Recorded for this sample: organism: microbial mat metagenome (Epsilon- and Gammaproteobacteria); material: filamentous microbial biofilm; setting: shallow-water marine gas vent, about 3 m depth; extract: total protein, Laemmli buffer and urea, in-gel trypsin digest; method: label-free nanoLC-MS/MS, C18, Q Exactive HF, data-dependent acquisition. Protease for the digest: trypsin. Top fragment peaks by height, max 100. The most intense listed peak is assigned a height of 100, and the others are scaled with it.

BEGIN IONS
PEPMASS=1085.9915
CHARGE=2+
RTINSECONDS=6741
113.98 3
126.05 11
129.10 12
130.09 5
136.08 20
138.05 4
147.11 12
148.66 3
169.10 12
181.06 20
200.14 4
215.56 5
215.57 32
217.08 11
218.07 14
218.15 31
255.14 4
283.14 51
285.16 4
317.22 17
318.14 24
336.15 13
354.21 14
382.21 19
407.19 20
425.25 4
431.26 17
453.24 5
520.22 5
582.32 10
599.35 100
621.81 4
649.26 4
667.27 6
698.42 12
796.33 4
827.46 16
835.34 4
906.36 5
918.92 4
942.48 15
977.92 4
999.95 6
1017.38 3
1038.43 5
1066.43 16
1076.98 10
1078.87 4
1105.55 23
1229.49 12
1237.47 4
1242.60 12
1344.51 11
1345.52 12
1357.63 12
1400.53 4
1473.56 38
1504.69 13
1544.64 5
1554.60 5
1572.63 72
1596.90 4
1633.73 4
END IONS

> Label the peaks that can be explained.
599.35  y6
1572.63  b13
283.14  int PAN
1473.56  b12
218.15  y2
318.14  b3-18
1105.55  y10
407.19  b4
136.08  Imm-Y
382.21  int VPAN
317.22  y3
431.26  y4
1066.43  b9
827.46  y8
942.48  y9
336.15  b3
1504.69  y13
1242.60  y11
698.42  y7
1357.63  y12
1229.49  b10
169.10  int PA
147.11  y1
129.10  y1-18
1345.52  b11 13C
1344.51  b11
1076.98  parent-18^2
582.32  y6-17
999.95  y17^2
667.27  b6
453.24  int PANVA
1554.60  b13-18
1038.43  a9
130.09  y1-17
520.22  b5-18
1544.64  a13
649.26  b6-18
200.14  y2-18
1633.73  y14
796.33  b7-18
621.81  y11^2
835.34  b14^2
285.16  int ANV

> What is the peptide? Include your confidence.
ATYAMEFDHYDEVPANVAK (prob. 99%)

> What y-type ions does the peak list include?
y1, y2, y3, y4, y6, y7, y8, y9, y10, y11, y12, y13, y14 and y17.

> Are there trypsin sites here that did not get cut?
No site was missed.